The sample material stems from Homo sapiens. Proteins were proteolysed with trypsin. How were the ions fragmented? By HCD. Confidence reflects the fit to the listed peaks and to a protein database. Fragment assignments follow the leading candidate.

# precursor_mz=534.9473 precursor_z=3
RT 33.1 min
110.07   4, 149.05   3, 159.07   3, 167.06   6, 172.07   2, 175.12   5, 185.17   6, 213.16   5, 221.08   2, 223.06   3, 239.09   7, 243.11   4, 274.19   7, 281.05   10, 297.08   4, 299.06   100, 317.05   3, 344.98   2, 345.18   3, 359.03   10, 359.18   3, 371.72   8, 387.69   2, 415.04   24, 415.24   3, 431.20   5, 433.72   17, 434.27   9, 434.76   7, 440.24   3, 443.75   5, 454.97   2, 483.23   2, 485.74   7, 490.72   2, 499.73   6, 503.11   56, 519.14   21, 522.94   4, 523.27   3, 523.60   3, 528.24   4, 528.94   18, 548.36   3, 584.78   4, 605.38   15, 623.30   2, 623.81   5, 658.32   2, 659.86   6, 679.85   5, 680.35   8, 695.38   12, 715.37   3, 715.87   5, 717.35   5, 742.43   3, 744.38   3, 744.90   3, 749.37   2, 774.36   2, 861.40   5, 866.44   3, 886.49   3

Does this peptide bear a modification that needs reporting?
Yes. Modification list: cyclisation to pyroglutamate on the N-terminus.

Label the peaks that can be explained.
175.12 y1+; 548.36 y4+; 605.38 y5+; 742.43 y6+; 371.72 y6++; 415.24 y7++; 886.49 y8+; 443.75 y8++; 483.23 b5+; 717.35 b7+; 359.18 b7++; 774.36 b8+; 387.69 b8++; 861.40 b9+; 431.20 b9++; 499.73 b10++; 528.24 b11++; 584.78 b12++; 658.32 b13++; 490.72 b10-H2O++; 528.94 parent-H2O+++; 110.07 immonium H

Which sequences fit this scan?
[Gln->pyro-Glu]-QASGRPHGSHGLFLR, probability 99%

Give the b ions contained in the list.
b5, b7, b8, b9, b10, b11, b12 and b13.

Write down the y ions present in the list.
y1, y4, y5, y6, y7 and y8.

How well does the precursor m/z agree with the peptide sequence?
Error in ppm: +1.6 (calculated m/z 534.9464).